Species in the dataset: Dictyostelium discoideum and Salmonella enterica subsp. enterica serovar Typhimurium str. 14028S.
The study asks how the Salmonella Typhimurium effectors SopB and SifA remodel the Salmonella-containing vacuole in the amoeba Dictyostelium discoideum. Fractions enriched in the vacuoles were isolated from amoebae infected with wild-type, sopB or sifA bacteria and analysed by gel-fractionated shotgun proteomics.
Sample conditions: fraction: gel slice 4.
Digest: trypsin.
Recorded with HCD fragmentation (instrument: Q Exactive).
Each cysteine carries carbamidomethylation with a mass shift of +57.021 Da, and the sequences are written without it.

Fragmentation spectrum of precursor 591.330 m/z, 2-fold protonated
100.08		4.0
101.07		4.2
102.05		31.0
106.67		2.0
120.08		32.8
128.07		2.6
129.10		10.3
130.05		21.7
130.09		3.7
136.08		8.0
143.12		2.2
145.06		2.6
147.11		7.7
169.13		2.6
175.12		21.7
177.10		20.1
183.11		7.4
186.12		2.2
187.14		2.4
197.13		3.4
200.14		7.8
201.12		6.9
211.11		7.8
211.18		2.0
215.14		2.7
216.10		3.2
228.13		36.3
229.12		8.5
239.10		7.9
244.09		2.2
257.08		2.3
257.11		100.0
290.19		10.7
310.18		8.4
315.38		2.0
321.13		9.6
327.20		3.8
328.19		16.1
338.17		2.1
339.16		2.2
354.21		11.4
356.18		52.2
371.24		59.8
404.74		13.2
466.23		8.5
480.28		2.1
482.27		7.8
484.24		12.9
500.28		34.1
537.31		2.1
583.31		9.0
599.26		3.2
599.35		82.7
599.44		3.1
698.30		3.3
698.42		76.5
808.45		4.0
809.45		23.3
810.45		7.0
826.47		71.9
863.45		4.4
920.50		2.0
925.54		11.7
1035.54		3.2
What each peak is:
y1+ +R: 175.12
y3+ +PV: 371.24
y4+ +E: 500.28
y5+ +V: 599.35
y6+ +V: 698.42
y7+ +Q: 826.47
y8+ +V: 925.54
b1+ +(+27.99)-V: 128.07
b2+ +E: 257.11
b3+ +V: 356.18
b4+ +Q: 484.24
b5+ +V: 583.31
y3-NH3+: 354.21
y4-H2O+: 482.27
y7-NH3+: 809.45
y7-H2O++: 404.74
b2-H2O+: 239.10
b3-H2O+: 338.17
b4-H2O+: 466.23
a1+: 100.08
a2+: 229.12
a3+: 328.19
internal PV-CO: 169.13
internal PV: 197.13
internal VQ-CO: 200.14
internal VQ: 228.13
internal VQV: 327.20
imm Q: 101.07
imm E: 102.05
What it could be: {"(+27.99)-VEVQVVEPVR": "highly likely, 90%"}
Modifications: formylation on the N-terminus; Cleavages seen: 8 of 9; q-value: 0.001; Protein: Major vault protein beta (mvpB, P54659); Residues: 163-172; Stretches of unproven order: P8-V9